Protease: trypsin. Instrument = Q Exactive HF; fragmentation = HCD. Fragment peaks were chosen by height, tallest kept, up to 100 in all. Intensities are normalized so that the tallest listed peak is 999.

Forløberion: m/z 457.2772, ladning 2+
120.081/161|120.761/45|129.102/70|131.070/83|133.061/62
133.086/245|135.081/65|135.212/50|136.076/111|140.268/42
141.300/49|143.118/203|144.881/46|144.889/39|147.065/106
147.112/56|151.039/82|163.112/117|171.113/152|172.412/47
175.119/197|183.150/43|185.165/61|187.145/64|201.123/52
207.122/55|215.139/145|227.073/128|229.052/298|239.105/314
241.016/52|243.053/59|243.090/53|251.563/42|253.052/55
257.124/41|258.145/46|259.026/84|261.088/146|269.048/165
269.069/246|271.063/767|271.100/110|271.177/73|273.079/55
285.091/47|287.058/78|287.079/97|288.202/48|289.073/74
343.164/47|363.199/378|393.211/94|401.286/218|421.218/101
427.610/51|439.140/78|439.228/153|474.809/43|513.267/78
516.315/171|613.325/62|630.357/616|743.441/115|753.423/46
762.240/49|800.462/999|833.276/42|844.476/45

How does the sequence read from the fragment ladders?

The neutral mass of the precursor (m/z 457.2772, 2+) is 912.540 Da.

y ions read from the C-terminal end; the starting point is water plus a proton (19.018):
y1 175.119: +156.101 = R
y2 288.202: +113.083 = L/I
y3 401.286: +113.084 = L/I
y4 516.315: +115.029 = D
y5 630.357: +114.042 = N
y6 743.441: +113.084 = L/I
y7 800.462: +57.021 = G
MH+ exceeds the last y ion by 113.09, corresponding to L/I

In the b series, reading runs from the N-terminus and begins at a proton (1.007):
b2 171.113: +170.106 = tentatively A + V, or G + L/I, order unknown
b ion 513.267: +342.154 = a gap that this step does not resolve
The gap from the last b ion to the whole peptide (MH+, less water) is 382.27, which corresponds to a gap that this step does not resolve

Answer: the peptide is IGINDIIR, with calculated mass 912.539 Da. Caveat: nothing in these steps tells L from I.

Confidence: secure, 99%
Explained peaks: 800.462 y(7) | 630.357 y(5) | 401.286 y(3) | 143.118 a(2) | 175.119 y(1) | 516.315 y(4) | 171.113 b(2) | 743.441 y(6) | 513.267 b(5) | 271.177 y(2)-NH3 | 613.325 y(5)-NH3 | 288.202 y(2) | 343.164 internal IND